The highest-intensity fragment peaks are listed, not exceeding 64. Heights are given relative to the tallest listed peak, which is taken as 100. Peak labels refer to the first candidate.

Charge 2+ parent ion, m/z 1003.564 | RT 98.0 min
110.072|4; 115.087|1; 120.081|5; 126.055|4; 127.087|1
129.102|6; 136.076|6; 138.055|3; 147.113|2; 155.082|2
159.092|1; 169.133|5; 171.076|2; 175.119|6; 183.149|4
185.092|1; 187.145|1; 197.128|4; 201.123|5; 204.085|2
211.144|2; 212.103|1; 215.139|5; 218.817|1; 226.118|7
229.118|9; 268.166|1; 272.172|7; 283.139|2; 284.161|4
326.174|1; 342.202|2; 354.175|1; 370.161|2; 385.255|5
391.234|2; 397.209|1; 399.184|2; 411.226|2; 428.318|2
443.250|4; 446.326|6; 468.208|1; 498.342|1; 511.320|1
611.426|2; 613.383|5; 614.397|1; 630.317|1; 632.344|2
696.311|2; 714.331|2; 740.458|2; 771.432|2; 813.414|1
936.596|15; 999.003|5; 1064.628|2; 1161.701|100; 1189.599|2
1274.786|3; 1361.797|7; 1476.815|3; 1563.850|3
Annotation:
y1 +R: 175.12
y2 +P: 272.17
y3 +L: 385.26
y4 +I: 498.34
y5 +I: 611.43
y6 +E: 740.46
y8 +PV: 936.60
y9 +Q: 1064.63
y10 +P: 1161.70
y11 +L: 1274.79
y12 +S: 1361.80
y13 +D: 1476.82
y14 +S: 1563.85
b2 +DL: 229.12
b3 +L: 342.20
b4 +T: 443.25
b7-H2O: 714.33
a2: 201.12
int. PV-CO: 169.13
int. LP-CO: 183.15
int. LT-CO: 187.15
int. PV: 197.13
int. LP: 211.14
int. LT: 215.14
int. PQ: 226.12
Peptide call: DLLTSDSLPQPVEIILPR
Estimated confidence: near certain, 99%
PTMs: none
Backbone bonds with an ion: 15 of 17
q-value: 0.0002
From protein: Serine protease inhibitor 88Ea isoform X1 (413749, A0A7M7LMV8)
Protein positions: 317-334
Observed mass: 2005.113 Da
Order not shown by the fragments: D1-L2, P11-V12

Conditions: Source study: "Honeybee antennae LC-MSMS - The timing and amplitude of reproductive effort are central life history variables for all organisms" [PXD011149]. Sampled organism(s): Apis mellifera. Protein digestion was performed with trypsin. Instrument | Q Exactive.